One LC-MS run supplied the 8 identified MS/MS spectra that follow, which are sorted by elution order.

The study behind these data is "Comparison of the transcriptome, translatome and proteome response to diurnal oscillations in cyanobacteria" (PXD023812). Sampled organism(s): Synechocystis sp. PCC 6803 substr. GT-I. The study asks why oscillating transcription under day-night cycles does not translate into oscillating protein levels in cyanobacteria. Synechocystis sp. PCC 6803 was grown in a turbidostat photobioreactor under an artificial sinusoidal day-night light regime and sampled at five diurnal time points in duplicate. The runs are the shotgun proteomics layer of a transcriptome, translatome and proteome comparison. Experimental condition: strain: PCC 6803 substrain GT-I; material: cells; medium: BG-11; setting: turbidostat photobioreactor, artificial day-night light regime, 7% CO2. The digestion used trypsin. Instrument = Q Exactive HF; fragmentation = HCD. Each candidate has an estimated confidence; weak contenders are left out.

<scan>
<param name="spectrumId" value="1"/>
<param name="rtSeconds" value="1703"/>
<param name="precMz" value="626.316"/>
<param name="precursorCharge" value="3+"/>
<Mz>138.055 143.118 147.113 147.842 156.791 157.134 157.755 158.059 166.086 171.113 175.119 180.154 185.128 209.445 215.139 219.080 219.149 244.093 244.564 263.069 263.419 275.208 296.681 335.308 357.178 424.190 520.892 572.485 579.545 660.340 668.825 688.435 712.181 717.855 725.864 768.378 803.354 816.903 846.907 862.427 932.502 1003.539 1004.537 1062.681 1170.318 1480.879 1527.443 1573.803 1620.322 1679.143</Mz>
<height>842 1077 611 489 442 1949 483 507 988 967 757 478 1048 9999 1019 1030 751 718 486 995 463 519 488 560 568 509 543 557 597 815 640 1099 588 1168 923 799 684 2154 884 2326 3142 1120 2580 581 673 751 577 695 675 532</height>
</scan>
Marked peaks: 147.113 = y1 +K, 275.208 = y2 +K, 688.435 = y7, 932.502 = y9 +N[+0.9840]E, 1003.539 = y10 +A, 668.825 = y13^2 +M[+15.9949]DA, 846.907 = y16^2 +NEI, 185.128 = b2 +LA, 803.354 = b7, 157.134 = a2, 357.178 = internal-NEI
Leading candidate: LANEIM[+15.9949]DAAN[+0.9840]ETGAAIKK 85%
Calculated mass: 1875.9248 Da
Bonds covered: 8 of 17
Source protein: Small ribosomal subunit protein uS7 (rpsG, P74229)

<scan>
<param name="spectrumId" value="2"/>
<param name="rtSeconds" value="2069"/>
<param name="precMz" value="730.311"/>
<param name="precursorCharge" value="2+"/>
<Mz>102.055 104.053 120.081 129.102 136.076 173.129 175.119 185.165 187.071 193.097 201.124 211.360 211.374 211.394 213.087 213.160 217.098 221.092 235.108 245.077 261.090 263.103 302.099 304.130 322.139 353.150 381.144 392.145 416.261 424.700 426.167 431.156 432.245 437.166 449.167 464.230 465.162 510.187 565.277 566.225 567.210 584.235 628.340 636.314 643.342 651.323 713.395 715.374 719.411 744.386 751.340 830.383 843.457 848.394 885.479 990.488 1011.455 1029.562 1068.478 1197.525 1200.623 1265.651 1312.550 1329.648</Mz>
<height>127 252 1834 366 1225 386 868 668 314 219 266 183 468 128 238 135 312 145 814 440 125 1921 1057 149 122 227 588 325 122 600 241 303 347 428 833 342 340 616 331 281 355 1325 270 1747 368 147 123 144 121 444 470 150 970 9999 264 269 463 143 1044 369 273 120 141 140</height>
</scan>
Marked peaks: 175.119 = y1 +R, 464.230 = y4 +GTM, 565.277 = y5 +T, 636.314 = y6 +A, 751.340 = y7 +D, 848.394 = y8 +P, 424.700 = y8^2, 1011.455 = y9 +Y, 1068.478 = y10 +G, 1197.525 = y11 +E, 1312.550 = y12 +D, 263.103 = b2 +FD, 392.145 = b3 +E, 449.167 = b4 +G, 830.383 = y8-H2O, 431.156 = b4-H2O, 235.108 = a2, 187.071 = internal-EG, 193.097 = internal-GY-CO, 213.087 = internal-PD, 221.092 = internal-GY, 245.077 = internal-DE, 302.099 = internal-DEG, 465.162 = internal-DEGY, 102.055 = immonium E, 104.053 = immonium M, 120.081 = immonium F, 136.076 = immonium Y
Leading candidate: FDEGYPDATGTMR 99%
Calculated mass: 1458.6085 Da
Bonds covered: 10 of 12
Source protein: Slr1855 protein (slr1855, P73606)

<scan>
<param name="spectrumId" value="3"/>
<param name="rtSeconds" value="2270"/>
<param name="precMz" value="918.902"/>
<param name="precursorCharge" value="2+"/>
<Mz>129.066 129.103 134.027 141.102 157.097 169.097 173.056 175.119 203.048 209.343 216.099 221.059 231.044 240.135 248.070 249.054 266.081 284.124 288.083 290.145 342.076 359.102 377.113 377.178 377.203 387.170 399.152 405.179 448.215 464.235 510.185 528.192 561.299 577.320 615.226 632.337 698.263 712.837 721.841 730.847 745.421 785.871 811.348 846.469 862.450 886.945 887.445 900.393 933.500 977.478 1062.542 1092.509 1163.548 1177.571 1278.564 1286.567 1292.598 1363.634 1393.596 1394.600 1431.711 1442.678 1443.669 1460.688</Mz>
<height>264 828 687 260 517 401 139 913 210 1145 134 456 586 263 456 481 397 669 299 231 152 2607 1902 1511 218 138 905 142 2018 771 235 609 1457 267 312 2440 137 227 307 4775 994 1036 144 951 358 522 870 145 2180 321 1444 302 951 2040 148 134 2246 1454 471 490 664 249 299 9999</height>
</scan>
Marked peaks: 175.119 = y1 +R, 290.145 = y2 +D, 377.178 = y3 +S, 448.215 = y4 +A, 561.299 = y5 +L, 632.337 = y6 +A, 745.421 = y7 +I, 846.469 = y8 +T, 933.500 = y9 +S, 1062.542 = y10 +E, 1177.571 = y11 +D, 1292.598 = y12 +D, 1363.634 = y13 +A, 1460.688 = y14 +P, 730.847 = y14^2, 248.070 = b2 +C[+57.0215]S, 377.113 = b3 +Q[+0.9840], 1442.678 = y14-H2O, 1443.669 = y14-NH3, 721.841 = y14-H2O^2, 359.102 = b3-H2O, 141.102 = internal-PA-CO, 169.097 = internal-PA, 284.124 = internal-PAD, 399.152 = internal-PADD, 528.192 = internal-PADDE, 615.226 = internal-PADDES
Leading candidate: C[+57.0215]SQ[+0.9840]PADDESTIALASDR 85%
Calculated mass: 1835.7843 Da
Bonds covered: 15 of 16
Source protein: Protein MrgA (mrgA, P73321)

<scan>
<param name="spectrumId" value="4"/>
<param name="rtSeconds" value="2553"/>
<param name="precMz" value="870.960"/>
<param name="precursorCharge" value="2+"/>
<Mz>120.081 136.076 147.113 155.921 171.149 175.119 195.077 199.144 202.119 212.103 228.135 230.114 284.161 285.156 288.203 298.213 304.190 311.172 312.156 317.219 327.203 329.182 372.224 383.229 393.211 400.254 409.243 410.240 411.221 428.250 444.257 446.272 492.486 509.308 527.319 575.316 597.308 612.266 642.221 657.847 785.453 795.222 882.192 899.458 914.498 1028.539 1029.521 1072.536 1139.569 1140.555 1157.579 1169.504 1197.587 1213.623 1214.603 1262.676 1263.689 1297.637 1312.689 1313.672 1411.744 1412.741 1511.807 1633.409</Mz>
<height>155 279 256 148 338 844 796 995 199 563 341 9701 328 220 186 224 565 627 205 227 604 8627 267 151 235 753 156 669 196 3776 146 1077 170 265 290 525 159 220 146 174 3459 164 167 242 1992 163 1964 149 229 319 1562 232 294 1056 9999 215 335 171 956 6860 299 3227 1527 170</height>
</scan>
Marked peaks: 175.119 = y1 +R, 288.203 = y2 +L, 446.272 = y4 +SA, 575.316 = y5 +E, 785.453 = y7 +PI, 914.498 = y8 +E, 1029.521 = y9 +N[+0.9840], 1157.579 = y10 +Q, 1214.603 = y11 +G, 1313.672 = y12 +V, 1412.741 = y13 +V, 1511.807 = y14 +V, 230.114 = b2 +TQ, 329.182 = b3 +V, 428.250 = b4 +V, 527.319 = b5 +V, 1139.569 = y10-H2O, 1140.555 = y10-NH3, 212.103 = b2-H2O, 311.172 = b3-H2O, 312.156 = b3-NH3, 410.240 = b4-H2O, 411.221 = b4-NH3, 509.308 = b5-H2O, 202.119 = a2, 400.254 = a4, 171.149 = internal-VV-CO, 199.144 = internal-VV, 228.135 = internal-QV, 285.156 = internal-VGQ, 298.213 = internal-VVV, 327.203 = internal-QVV
Leading candidate: TQVVVGQN[+0.9840]EPIESALR 98%
Calculated mass: 1739.9054 Da
Bonds covered: 12 of 15
Source protein: Small ribosomal subunit protein bS21 (rpsU, P48949)

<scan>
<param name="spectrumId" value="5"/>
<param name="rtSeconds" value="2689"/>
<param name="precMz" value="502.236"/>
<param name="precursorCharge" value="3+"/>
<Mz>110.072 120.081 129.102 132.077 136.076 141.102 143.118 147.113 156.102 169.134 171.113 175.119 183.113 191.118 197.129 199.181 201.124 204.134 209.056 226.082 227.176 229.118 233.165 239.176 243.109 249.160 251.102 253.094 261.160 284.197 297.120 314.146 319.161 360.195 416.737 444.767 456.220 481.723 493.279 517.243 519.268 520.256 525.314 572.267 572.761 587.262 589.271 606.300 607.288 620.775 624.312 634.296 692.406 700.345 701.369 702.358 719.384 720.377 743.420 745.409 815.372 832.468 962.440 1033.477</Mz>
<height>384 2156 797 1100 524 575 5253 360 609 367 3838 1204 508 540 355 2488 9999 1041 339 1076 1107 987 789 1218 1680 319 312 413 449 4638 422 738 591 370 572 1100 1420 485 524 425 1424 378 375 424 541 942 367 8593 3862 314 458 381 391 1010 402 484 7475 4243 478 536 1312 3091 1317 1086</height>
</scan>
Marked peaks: 147.113 = y1 +K, 204.134 = y2 +G, 319.161 = y3 +D, 456.220 = y4 +H, 587.262 = y5 +M, 700.345 = y6 +L, 815.372 = y7 +D, 962.440 = y8 +F, 481.723 = y8^2, 1033.477 = y9 +A, 517.243 = y9^2, 229.118 = b2 +DI, 129.102 = y1-H2O, 572.267 = y10-H2O^2, 572.761 = y10-NH3^2, 201.124 = a2, 314.146 = internal-NQA, 110.072 = immonium H, 120.081 = immonium F
Leading candidate: DINQAFDLMHDGK with an M+1 precursor 99%
Calculated mass: 1502.6824 Da
Bonds covered: 10 of 12
Source protein: S-(hydroxymethyl)glutathione dehydrogenase (frmA, P73138)

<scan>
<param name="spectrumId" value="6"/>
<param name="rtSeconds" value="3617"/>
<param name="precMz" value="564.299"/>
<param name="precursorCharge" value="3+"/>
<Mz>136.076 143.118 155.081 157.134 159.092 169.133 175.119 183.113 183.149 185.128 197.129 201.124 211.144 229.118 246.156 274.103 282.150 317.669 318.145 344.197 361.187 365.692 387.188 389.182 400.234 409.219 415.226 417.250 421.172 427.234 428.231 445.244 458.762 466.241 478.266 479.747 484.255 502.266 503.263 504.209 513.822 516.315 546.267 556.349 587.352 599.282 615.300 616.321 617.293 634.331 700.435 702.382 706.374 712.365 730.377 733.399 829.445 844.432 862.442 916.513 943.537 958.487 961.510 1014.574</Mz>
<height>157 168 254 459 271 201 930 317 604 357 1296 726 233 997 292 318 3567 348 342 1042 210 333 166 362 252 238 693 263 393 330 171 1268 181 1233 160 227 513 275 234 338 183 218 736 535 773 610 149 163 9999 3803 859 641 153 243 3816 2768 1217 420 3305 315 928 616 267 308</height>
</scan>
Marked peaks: 175.119 = y1 +R, 246.156 = y2 +A, 409.219 = y3 +Y, 466.241 = y4 +G, 282.150 = y5^2 +P, 634.331 = y6 +A, 317.669 = y6^2, 733.399 = y7 +V, 862.442 = y8 +E, 961.510 = y9 +V, 197.129 = b2 +[+26.0157]-LG, 344.197 = b3 +F, 445.244 = b4 +T, 502.266 = b5 +G, 617.293 = b6 +D, 730.377 = b7 +L, 829.445 = b8 +V, 958.487 = b9 +E, 546.267 = y5-NH3, 844.432 = y8-H2O, 427.234 = b4-H2O, 484.255 = b5-H2O, 599.282 = b6-H2O, 712.365 = b7-H2O, 169.133 = a2, 417.250 = a4, 702.382 = a7, 155.081 = internal-PG, 201.124 = internal-DL-CO, 229.118 = internal-DL, 274.103 = internal-TGD, 318.145 = internal-PGY, 387.188 = internal-TGDL, 389.182 = internal-APGY, 421.172 = internal-FTGD, 136.076 = immonium Y
Leading candidate: [+26.0157]-LGFTGDLVEVAPGYAR 90%
Calculated mass: 1689.8726 Da
Bonds covered: 14 of 15
Source protein: Large ribosomal subunit protein bL9 (rplI, P42352)

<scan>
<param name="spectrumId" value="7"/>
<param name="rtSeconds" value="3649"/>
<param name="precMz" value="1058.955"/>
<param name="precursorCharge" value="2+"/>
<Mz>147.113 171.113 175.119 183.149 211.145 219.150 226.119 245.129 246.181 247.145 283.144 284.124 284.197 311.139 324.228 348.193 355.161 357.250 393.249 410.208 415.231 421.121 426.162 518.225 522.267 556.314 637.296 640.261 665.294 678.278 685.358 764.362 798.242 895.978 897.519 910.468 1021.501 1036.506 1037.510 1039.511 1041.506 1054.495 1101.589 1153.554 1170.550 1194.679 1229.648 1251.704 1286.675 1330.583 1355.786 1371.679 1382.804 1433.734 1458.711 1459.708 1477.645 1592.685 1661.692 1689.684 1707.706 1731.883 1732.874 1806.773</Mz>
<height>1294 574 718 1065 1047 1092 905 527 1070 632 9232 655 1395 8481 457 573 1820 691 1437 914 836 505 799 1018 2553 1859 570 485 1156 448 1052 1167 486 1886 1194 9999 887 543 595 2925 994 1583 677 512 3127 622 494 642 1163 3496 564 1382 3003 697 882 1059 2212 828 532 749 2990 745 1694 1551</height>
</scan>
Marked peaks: 147.113 = y1 +K, 246.181 = y2 +V, 393.249 = y3 +F, 556.314 = y4 +Y, 685.358 = y5 +E, 910.468 = y7 +PQ, 1039.511 = y8 +E, 1170.550 = y9 +M, 1330.583 = y10 +C[+57.0215], 1477.645 = y11 +F, 1592.685 = y12 +D, 1707.706 = y13 +S[+27.9949], 1806.773 = y14 +V, 311.139 = b2 +YF, 410.208 = b3 +V, 640.261 = b5 +S[+27.9949]D, 1021.501 = y8-H2O, 1689.684 = y13-H2O, 283.144 = a2, 219.150 = internal-FV-CO, 226.119 = internal-PQ, 247.145 = internal-FV, 355.161 = internal-EPQ, 421.121 = internal-C[+57.0215]ME, 518.225 = internal-PQEY, 665.294 = internal-PQEYF, 764.362 = internal-PQEYFV
Leading candidate: YFVS[+27.9949]DFC[+57.0215]MEPQEYFVK 90%
Calculated mass: 2115.8958 Da
Bonds covered: 13 of 15
Source protein: Photosystem II extrinsic protein O (psbO, P10549)

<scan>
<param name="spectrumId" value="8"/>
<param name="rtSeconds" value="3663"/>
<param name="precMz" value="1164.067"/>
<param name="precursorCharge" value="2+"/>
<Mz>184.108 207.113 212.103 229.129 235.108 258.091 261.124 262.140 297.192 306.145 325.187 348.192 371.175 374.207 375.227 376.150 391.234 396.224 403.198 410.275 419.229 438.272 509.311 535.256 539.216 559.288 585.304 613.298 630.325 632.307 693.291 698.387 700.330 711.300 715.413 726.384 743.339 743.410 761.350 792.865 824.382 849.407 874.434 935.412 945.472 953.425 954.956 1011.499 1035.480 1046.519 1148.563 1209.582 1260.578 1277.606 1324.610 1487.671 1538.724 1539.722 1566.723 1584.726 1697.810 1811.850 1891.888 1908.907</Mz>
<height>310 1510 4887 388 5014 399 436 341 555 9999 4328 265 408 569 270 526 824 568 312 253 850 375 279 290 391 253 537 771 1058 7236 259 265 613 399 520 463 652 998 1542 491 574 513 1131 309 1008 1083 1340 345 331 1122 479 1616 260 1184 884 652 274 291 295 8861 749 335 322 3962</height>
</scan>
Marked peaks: 262.140 = y2 +S[+27.9949]K, 375.227 = y3 +I, 535.256 = y4 +C[+57.0215], 632.307 = y5 +P, 761.350 = y6 +E, 874.434 = y7 +L, 945.472 = y8 +A, 1046.519 = y9 +T, 1209.582 = y10 +Y, 1324.610 = y11 +D, 1487.671 = y12 +Y, 1584.726 = y13 +P, 792.865 = y13^2, 1697.810 = y14 +L, 849.407 = y14^2, 1811.850 = y15 +N, 1908.907 = y16 +P, 954.956 = y16^2, 1011.499 = y17^2 +L, 235.108 = b2 +AY, 306.145 = b3 +A, 419.229 = b4 +L, 630.325 = b6 +PN, 743.410 = b7 +L, 743.339 = y6-H2O, 1566.723 = y13-H2O, 1891.888 = y16-NH3, 613.298 = b6-NH3, 726.384 = b7-NH3, 207.113 = a2, 391.234 = a4, 715.413 = a7, 184.108 = internal-PN-CO, 212.103 = internal-PN, 258.091 = internal-PC[+57.0215], 261.124 = internal-PY, 325.187 = internal-LPN, 348.192 = internal-YAL, 371.175 = internal-PC[+57.0215]I, 374.207 = internal-LPY, 376.150 = internal-PYD, 396.224 = internal-ALPN, 438.272 = internal-LPNL, 539.216 = internal-PYDY, 585.304 = internal-PNLPY, 700.330 = internal-PNLPYD, 711.300 = internal-PYDYTA
Leading candidate: AYALPNLPYDYTALEPC[+57.0215]IS[+27.9949]K 90%
Calculated mass: 2326.1191 Da
Bonds covered: 17 of 19
Source protein: Superoxide dismutase [Fe] (sodB, P77968)